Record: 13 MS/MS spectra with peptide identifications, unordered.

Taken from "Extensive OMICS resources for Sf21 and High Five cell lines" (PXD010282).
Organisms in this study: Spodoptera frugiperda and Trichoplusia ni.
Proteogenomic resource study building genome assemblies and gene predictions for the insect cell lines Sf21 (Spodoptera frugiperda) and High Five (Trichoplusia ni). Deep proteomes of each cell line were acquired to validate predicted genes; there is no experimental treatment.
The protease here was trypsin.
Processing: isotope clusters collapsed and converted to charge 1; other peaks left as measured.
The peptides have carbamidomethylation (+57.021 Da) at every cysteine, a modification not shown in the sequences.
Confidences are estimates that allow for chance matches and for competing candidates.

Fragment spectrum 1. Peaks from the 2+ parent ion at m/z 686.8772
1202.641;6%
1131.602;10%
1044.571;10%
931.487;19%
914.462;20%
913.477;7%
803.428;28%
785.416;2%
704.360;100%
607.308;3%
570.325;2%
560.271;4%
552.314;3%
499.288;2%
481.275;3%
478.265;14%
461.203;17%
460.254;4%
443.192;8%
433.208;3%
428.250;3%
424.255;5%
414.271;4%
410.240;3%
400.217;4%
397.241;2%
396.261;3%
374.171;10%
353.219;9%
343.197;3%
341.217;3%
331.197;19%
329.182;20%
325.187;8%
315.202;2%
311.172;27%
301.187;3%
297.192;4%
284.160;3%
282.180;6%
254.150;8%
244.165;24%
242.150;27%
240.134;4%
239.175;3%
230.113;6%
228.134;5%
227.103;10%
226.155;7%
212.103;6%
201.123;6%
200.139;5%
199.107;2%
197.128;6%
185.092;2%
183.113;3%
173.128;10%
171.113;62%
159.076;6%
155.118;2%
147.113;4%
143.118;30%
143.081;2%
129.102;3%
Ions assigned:
  147.113 y1
  244.165 y2
  331.197 y3
  478.265 y4
  607.308 y5
  704.360 y6
  803.428 y7
  931.487 y8
  1044.571 y9
  1131.602 y10
  1202.641 y11
  171.113 b2
  242.150 b3
  329.182 b4
  570.325 b6
  129.102 y1-H2O
  226.155 y2-H2O
  460.254 y4-H2O
  785.416 y7-H2O
  913.477 y8-H2O
  914.462 y8-NH3
  311.172 b4-H2O
  424.255 b5-H2O
  552.314 b6-H2O
  143.118 a2
  301.187 a4
  143.081 internal-AA
  159.076 internal-AS
  173.128 internal-SI-CO
  183.113 internal-SI-H2O
  185.092 internal-SP
  197.128 internal-VP
  199.107 internal-PE-CO
  200.139 internal-QV-CO
  201.123 internal-SI
  212.103 internal-AAS-H2O
  227.103 internal-PE
  228.134 internal-QV
  230.113 internal-AAS
  325.187 internal-QVP
  341.217 internal-IQV
  343.197 internal-AASI
  374.171 internal-PEF
  400.217 internal-ASIQ
  428.250 internal-SIQV
  461.203 internal-PEFS
Possible peptides:
1) VAASIQVPEFSPK (99%)
Monoisotopic mass: 1371.7398 Da; Intensity explained: 89%; Cleavages seen: 11 of 12; Residues whose order the peaks leave open: V1-A2

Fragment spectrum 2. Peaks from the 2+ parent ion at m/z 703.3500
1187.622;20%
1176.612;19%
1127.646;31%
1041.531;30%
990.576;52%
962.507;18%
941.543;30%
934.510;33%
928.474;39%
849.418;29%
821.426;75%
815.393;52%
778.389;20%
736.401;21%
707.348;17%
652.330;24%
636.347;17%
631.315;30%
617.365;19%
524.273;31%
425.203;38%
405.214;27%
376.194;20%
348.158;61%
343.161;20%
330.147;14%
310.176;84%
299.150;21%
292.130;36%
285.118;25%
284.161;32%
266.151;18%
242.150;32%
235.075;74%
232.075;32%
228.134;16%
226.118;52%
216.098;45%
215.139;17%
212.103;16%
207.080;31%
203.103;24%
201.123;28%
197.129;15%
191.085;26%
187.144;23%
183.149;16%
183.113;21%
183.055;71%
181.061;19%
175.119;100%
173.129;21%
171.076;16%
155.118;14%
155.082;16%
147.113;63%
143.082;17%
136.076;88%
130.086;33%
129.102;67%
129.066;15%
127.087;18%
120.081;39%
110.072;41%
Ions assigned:
  175.119 y1
  707.348 y6
  778.389 y7
  849.418 y8
  962.507 y9
  1187.622 y12
  155.082 b2-CH4SO
  191.085 a2
  120.081 immonium F
Possible peptides:
1) M[+15.9949]APGALAAGVFNDR (90%)
Monoisotopic mass: 1404.6820 Da; Intensity explained: 14%; Cleavages seen: 6 of 13; Residues whose order the peaks leave open: M1-A2, P3-A5, G9-D13

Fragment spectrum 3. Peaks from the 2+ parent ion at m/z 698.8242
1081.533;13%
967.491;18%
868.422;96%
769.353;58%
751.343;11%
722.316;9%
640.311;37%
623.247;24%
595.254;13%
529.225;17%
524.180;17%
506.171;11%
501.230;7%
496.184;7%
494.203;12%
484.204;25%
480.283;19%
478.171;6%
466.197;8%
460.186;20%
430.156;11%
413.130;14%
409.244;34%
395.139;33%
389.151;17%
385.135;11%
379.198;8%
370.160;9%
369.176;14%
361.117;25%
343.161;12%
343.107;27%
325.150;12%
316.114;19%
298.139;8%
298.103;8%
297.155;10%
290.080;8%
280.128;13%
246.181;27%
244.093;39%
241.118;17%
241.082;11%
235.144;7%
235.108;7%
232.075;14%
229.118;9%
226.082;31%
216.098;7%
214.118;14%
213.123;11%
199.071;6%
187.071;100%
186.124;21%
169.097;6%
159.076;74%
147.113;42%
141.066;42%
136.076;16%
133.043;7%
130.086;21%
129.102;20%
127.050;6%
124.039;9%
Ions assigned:
  147.113 y1
  246.181 y2
  409.244 y3
  480.283 y4
  640.311 y5
  769.353 y6
  868.422 y7
  967.491 y8
  1081.533 y9
  187.071 b2
  316.114 b3
  430.156 b4
  529.225 b5
  129.102 y1-H2O
  130.086 y1-NH3
  751.343 y6-H2O
  298.103 b3-H2O
  413.130 b4-NH3
  159.076 a2
  501.230 a5
  186.124 internal-NV-CO
  214.118 internal-NV
  216.098 internal-EN-CO
  226.082 internal-EN-H2O
  229.118 internal-VE
  232.075 internal-CA
  235.108 internal-AY
  244.093 internal-EN
  290.080 internal-EC
  325.150 internal-ENV-H2O
  343.107 internal-ECA-H2O
  343.161 internal-ENV
  361.117 internal-ECA
  389.151 internal-VEC
  395.139 internal-CAY
  460.186 internal-VECA
  494.203 internal-CAYV
  524.180 internal-ECAY
  133.043 immonium C(cam)
  136.076 immonium Y
Possible peptides:
1) GEENVVECAYVK (99%)
Monoisotopic mass: 1395.6340 Da; Intensity explained: 77%; Cleavages seen: 10 of 11; Residues whose order the peaks leave open: G1-E2

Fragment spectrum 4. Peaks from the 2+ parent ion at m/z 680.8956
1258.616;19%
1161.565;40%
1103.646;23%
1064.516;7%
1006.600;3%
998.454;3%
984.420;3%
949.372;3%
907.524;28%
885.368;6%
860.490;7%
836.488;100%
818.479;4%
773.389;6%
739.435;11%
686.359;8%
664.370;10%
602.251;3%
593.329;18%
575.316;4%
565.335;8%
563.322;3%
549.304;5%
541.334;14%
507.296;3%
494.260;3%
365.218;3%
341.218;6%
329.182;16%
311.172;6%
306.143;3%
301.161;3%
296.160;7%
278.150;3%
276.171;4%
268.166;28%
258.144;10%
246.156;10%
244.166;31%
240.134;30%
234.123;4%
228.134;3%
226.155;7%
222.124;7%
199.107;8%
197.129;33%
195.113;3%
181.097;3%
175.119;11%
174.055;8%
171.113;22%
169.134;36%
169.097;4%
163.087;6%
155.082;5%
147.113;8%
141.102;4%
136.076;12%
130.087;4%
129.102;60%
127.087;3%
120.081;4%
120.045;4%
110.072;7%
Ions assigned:
  147.113 y1
  244.166 y2
  541.334 y5
  739.435 y7
  836.488 y8
  907.524 y9
  1006.600 y10
  1103.646 y11
  258.144 b2
  129.102 y1-H2O
  130.087 y1-NH3
  226.155 y2-H2O
  818.479 y8-H2O
  240.134 b2-H2O
  507.296 b5-H2O
  268.166 internal-PVA
  278.150 internal-PPT-H2O
  296.160 internal-PPT
  365.218 internal-PVAP
  494.260 internal-PPTPT
  563.322 internal-PVAPPT
  593.329 internal-PPTPTV
Possible peptides:
1) EKPVAPPTPTVPK (99%)
Monoisotopic mass: 1359.7762 Da; Intensity explained: 52%; Cleavages seen: 8 of 12; Residues whose order the peaks leave open: E1-K2, P7-T8, P9-V11

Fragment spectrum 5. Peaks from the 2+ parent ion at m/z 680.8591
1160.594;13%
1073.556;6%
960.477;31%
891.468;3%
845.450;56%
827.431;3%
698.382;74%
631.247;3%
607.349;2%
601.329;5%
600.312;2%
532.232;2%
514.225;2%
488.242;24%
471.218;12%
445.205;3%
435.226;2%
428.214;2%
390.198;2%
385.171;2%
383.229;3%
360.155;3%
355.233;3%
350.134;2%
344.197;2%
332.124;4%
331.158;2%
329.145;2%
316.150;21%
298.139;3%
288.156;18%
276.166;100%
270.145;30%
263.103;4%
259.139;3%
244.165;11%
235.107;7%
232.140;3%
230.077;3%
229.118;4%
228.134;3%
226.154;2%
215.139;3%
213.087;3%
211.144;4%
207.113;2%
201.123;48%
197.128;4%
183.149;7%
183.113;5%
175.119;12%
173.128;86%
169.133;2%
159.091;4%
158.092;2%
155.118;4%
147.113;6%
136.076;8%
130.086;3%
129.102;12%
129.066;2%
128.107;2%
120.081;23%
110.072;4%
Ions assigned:
  175.119 y1
  276.166 y2
  488.242 y4
  601.329 y5
  698.382 y6
  845.450 y7
  960.477 y8
  1073.556 y9
  1160.594 y10
  201.123 b2
  288.156 b3
  158.092 y1-NH3
  259.139 y2-NH3
  471.218 y4-NH3
  183.113 b2-H2O
  270.145 b3-H2O
  383.229 b4-H2O
  173.128 a2
  183.149 internal-PI-CO
  211.144 internal-PI
  213.087 internal-PD
  229.118 internal-ID
  235.107 internal-DF-CO
  263.103 internal-DF
  298.139 internal-SID-H2O
  316.150 internal-SID
  360.155 internal-DFP
  120.081 immonium F
Possible peptides:
1) SLSIDFPIPDTR (99%)
Monoisotopic mass: 1359.7034 Da; Intensity explained: 83%; Cleavages seen: 9 of 11; Residues whose order the peaks leave open: S1-L2, P9-D10

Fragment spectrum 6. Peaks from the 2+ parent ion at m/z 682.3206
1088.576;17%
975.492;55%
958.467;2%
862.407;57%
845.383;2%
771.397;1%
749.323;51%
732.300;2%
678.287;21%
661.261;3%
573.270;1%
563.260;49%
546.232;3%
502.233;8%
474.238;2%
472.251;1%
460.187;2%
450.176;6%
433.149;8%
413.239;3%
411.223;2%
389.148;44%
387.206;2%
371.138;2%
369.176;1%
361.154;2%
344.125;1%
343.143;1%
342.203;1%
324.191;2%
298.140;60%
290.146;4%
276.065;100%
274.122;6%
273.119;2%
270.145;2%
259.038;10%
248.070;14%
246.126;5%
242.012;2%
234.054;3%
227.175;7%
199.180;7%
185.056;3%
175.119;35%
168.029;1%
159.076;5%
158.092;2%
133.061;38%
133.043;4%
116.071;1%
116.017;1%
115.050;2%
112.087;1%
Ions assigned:
  175.119 y1
  290.146 y2
  450.176 y3
  563.260 y4
  678.287 y5
  749.323 y6
  862.407 y7
  975.492 y8
  1088.576 y9
  276.065 b2
  389.148 b3
  502.233 b4
  158.092 y1-NH3
  273.119 y2-NH3
  433.149 y3-NH3
  546.232 y4-NH3
  661.261 y5-NH3
  732.300 y6-NH3
  845.383 y7-NH3
  958.467 y8-NH3
  371.138 b3-H2O
  248.070 a2
  361.154 a3
  474.238 a4
  199.180 internal-IL-CO
  227.175 internal-IL
  246.126 internal-CI-CO
  274.122 internal-CI
  387.206 internal-CIL
  413.239 internal-LLAD
  460.187 internal-ADLC
  112.087 immonium R-NH3
  133.043 immonium C(cam)
Possible peptides:
1) DCILLADLCDR (99%)
Monoisotopic mass: 1362.6272 Da; Intensity explained: 79%; Cleavages seen: 9 of 10; Residues whose order the peaks leave open: D1-C2

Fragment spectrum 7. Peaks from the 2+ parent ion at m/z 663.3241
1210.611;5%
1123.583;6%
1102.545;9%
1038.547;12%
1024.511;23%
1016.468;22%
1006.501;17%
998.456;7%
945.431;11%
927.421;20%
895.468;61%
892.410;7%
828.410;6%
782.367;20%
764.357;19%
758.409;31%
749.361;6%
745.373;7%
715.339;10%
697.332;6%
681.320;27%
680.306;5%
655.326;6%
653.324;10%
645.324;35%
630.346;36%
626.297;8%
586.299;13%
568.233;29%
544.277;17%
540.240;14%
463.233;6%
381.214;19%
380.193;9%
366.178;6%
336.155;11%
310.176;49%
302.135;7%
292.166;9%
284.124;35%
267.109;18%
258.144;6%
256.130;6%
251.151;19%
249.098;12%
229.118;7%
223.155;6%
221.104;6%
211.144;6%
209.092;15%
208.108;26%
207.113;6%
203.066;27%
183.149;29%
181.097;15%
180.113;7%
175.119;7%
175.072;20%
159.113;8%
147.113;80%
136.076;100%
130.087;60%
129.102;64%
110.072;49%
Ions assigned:
  147.113 y1
  310.176 y2
  381.214 y3
  544.277 y4
  645.324 y5
  758.409 y6
  895.468 y7
  1024.511 y8
  1123.583 y9
  1210.611 y10
  203.066 b2
  302.135 b3
  568.233 b5
  681.320 b6
  782.367 b7
  945.431 b8
  1016.468 b9
  129.102 y1-H2O
  130.087 y1-NH3
  292.166 y2-H2O
  1006.501 y8-H2O
  284.124 b3-H2O
  764.357 b7-H2O
  927.421 b8-H2O
  998.456 b9-H2O
  175.072 a2
  540.240 a5
  653.324 a6
  223.155 internal-HL-CO
  229.118 internal-VE
  249.098 internal-EH-H2O
  251.151 internal-HL
  267.109 internal-EH
  336.155 internal-TYA
  366.178 internal-VEH
  380.193 internal-EHL
  110.072 immonium H
  136.076 immonium Y
Possible peptides:
1) DSVEHLTYAYK (99%)
Monoisotopic mass: 1324.6299 Da; Intensity explained: 78%; Cleavages seen: 10 of 10; Residues whose order the peaks leave open: none

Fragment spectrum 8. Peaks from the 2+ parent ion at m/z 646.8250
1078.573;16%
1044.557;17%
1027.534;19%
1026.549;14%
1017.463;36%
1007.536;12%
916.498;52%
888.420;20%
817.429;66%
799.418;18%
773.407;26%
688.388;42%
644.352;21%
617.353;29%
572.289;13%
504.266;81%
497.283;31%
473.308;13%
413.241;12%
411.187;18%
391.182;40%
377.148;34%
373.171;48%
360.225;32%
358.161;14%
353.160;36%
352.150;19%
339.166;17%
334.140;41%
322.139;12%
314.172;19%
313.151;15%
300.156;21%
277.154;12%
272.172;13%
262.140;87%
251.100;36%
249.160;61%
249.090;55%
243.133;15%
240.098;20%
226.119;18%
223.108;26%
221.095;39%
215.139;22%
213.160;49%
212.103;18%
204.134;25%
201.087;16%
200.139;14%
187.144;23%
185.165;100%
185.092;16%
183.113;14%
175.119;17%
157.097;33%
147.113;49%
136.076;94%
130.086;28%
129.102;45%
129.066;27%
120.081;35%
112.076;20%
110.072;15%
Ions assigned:
  147.113 y1
  262.140 y2
  391.182 y3
  504.266 y4
  617.353 y5
  688.388 y6
  817.429 y7
  916.498 y8
  1044.557 y9
  249.090 b2
  377.148 b3
  129.102 y1-H2O
  130.086 y1-NH3
  373.171 y3-H2O
  799.418 y7-H2O
  1026.549 y9-H2O
  1027.534 y9-NH3
  185.092 b2-CH4SO
  313.151 b3-CH4SO
  221.095 a2
  300.156 internal-VEA
  314.172 internal-EAI
  358.161 internal-LED
  413.241 internal-VEAI
Possible peptides:
1) M[+15.9949]TQVEAILEDK (99%)
Monoisotopic mass: 1291.6330 Da; Intensity explained: 44%; Cleavages seen: 9 of 10; Residues whose order the peaks leave open: M1-T2

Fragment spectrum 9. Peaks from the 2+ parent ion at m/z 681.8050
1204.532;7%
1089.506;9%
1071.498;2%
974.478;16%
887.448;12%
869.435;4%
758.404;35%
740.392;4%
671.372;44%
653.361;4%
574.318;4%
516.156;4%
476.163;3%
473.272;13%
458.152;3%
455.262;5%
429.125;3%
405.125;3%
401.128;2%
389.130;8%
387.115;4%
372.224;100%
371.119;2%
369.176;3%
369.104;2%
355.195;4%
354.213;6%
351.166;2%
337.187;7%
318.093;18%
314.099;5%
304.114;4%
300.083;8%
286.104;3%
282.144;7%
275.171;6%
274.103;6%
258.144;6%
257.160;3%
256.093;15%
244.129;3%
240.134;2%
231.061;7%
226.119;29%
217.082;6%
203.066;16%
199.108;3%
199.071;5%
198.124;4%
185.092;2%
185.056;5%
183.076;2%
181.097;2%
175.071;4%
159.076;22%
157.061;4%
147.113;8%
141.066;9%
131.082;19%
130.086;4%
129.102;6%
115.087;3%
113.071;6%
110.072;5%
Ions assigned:
  147.113 y1
  275.171 y2
  372.224 y3
  473.272 y4
  574.318 y5
  671.372 y6
  758.404 y7
  887.448 y8
  974.478 y9
  1089.506 y10
  1204.532 y11
  159.076 b2
  274.103 b3
  389.130 b4
  476.163 b5
  129.102 y1-H2O
  130.086 y1-NH3
  257.160 y2-H2O
  258.144 y2-NH3
  354.213 y3-H2O
  355.195 y3-NH3
  455.262 y4-H2O
  653.361 y6-H2O
  740.392 y7-H2O
  869.435 y8-H2O
  1071.498 y10-H2O
  141.066 b2-H2O
  256.093 b3-H2O
  371.119 b4-H2O
  458.152 b5-H2O
  131.082 a2
  175.071 internal-SD-CO
  181.097 internal-PT-H2O
  185.056 internal-SD-H2O
  185.092 internal-SP
  198.124 internal-PQ-CO
  199.071 internal-SE-H2O
  199.108 internal-PT
  203.066 internal-SD
  217.082 internal-SE
  226.119 internal-PQ
  231.061 internal-DD
  286.104 internal-SES-H2O
  300.083 internal-SDD-H2O
  304.114 internal-SES
  318.093 internal-SDD
  405.125 internal-SDDS
Possible peptides:
1) ASDDSESPTTPQK (99%)
Monoisotopic mass: 1361.5947 Da; Intensity explained: 89%; Cleavages seen: 11 of 12; Residues whose order the peaks leave open: A1-S2

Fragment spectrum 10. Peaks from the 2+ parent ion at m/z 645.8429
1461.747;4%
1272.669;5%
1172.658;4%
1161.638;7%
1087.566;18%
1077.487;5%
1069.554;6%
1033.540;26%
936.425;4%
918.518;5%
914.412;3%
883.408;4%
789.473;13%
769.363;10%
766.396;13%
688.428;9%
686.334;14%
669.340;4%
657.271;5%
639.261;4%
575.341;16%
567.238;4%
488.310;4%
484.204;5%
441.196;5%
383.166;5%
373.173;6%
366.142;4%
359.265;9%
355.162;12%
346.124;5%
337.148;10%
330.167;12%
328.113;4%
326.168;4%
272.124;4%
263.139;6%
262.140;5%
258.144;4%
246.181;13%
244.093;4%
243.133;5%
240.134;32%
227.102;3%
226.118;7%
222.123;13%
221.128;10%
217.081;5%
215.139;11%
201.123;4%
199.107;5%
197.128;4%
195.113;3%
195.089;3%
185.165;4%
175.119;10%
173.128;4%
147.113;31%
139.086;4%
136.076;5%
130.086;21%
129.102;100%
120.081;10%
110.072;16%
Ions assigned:
  147.113 y1
  246.181 y2
  359.265 y3
  488.310 y4
  575.341 y5
  688.428 y6
  789.473 y7
  918.518 y8
  1033.540 y9
  1161.638 y10
  258.144 b2
  373.173 b3
  129.102 y1-H2O
  130.086 y1-NH3
  240.134 b2-H2O
  355.162 b3-H2O
  484.204 b4-H2O
  914.412 b8-H2O
  328.113 internal-DET-H2O
  330.167 internal-ISE
  346.124 internal-DET
Possible peptides:
1) EKDETISELVK (99%)
Monoisotopic mass: 1289.6715 Da; Intensity explained: 55%; Cleavages seen: 10 of 10; Residues whose order the peaks leave open: none

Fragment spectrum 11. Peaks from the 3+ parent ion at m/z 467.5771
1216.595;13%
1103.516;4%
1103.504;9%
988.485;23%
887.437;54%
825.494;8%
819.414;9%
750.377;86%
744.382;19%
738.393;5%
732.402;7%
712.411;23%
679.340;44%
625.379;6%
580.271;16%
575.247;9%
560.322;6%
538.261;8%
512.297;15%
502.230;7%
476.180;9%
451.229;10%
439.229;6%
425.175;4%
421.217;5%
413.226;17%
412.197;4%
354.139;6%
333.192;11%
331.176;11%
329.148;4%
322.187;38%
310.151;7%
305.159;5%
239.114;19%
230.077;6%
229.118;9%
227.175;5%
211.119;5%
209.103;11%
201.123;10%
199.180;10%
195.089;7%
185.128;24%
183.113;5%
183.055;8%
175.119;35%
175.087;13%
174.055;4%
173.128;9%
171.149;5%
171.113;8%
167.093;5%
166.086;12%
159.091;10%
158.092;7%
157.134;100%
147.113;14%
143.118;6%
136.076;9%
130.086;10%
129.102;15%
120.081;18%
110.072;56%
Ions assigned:
  175.119 y1
  322.187 y2
  451.229 y3
  580.271 y4
  679.340 y5
  750.377 y6
  887.437 y7
  988.485 y8
  1103.516 y9
  1216.595 y10
  185.128 b2
  158.092 y1-NH3
  305.159 y2-NH3
  157.134 a2
  143.118 internal-AV-CO
  171.113 internal-AV
  199.180 internal-LL-CO
  201.123 internal-LD-CO
  209.103 internal-HA
  211.119 internal-TH-CO
  227.175 internal-LL
  229.118 internal-LD
  239.114 internal-TH
  310.151 internal-THA
  354.139 internal-DTH
  425.175 internal-DTHA
  110.072 immonium H
  120.081 immonium F
Possible peptides:
1) ALLDTHAVEEFR (99%)
Monoisotopic mass: 1399.7096 Da; Intensity explained: 66%; Cleavages seen: 10 of 11; Residues whose order the peaks leave open: A1-L2

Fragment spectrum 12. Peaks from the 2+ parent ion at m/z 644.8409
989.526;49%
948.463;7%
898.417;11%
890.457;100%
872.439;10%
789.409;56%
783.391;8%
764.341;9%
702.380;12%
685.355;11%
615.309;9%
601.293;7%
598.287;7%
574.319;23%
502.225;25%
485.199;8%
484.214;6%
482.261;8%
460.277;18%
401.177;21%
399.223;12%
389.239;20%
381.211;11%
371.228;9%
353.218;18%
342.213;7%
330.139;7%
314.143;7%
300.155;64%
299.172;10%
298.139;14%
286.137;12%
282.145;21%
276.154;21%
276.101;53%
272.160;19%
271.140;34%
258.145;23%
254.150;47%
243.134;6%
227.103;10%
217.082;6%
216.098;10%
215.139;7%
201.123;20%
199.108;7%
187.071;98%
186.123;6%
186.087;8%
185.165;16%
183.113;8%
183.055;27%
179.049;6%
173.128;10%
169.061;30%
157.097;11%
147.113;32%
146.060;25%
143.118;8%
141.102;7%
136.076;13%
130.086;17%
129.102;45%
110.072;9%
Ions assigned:
  147.113 y1
  276.154 y2
  389.239 y3
  460.277 y4
  574.319 y5
  702.380 y6
  789.409 y7
  890.457 y8
  989.526 y9
  187.071 b2
  300.155 b3
  399.223 b4
  129.102 y1-H2O
  130.086 y1-NH3
  258.145 y2-H2O
  371.228 y3-H2O
  685.355 y6-NH3
  872.439 y8-H2O
  169.061 b2-H2O
  282.145 b3-H2O
  381.211 b4-H2O
  482.261 b5-H2O
  272.160 a3
  173.128 internal-VT-CO
  183.113 internal-VT-H2O
  186.087 internal-NA
  201.123 internal-VT
  215.139 internal-IE-CO
  216.098 internal-SQ
  243.134 internal-IE
  299.172 internal-NAI
  314.143 internal-QNA
  330.139 internal-SQN
  401.177 internal-SQNA
Possible peptides:
1) EGIVTSQNAIEK (99%)
Monoisotopic mass: 1287.6670 Da; Intensity explained: 65%; Cleavages seen: 10 of 11; Residues whose order the peaks leave open: E1-G2

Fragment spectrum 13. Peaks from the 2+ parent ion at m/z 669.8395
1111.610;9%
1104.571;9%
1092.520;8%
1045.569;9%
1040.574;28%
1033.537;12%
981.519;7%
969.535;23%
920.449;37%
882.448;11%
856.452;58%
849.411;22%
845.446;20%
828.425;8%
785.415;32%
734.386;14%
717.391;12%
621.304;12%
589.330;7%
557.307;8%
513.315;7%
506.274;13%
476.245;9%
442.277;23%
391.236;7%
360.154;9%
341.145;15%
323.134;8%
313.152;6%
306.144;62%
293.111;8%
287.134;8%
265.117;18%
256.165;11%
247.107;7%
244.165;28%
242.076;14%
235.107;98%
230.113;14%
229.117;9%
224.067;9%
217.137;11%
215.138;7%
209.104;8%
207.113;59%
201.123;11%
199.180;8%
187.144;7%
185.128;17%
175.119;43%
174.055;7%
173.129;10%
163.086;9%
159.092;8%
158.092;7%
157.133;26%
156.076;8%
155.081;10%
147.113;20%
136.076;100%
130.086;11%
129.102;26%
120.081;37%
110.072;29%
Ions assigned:
  175.119 y1
  506.274 y4
  621.304 y5
  734.386 y6
  849.411 y7
  920.449 y8
  1033.537 y9
  1104.571 y10
  235.107 b2
  306.144 b3
  158.092 y1-NH3
  442.277 y4-CH4SO
  557.307 y5-CH4SO
  785.415 y7-CH4SO
  856.452 y8-CH4SO
  969.535 y9-CH4SO
  1040.574 y10-CH4SO
  1111.610 y11-CH4SO
  207.113 a2
  157.133 internal-AL-CO
  185.128 internal-AL
  201.123 internal-DL-CO
  229.117 internal-DL
  256.165 internal-AAL
  136.076 immonium Y
Possible peptides:
1) YAALADLDM[+15.9949]ALR (99%)
Monoisotopic mass: 1337.6649 Da; Intensity explained: 62%; Cleavages seen: 8 of 11; Residues whose order the peaks leave open: Y1-A2, M9-L11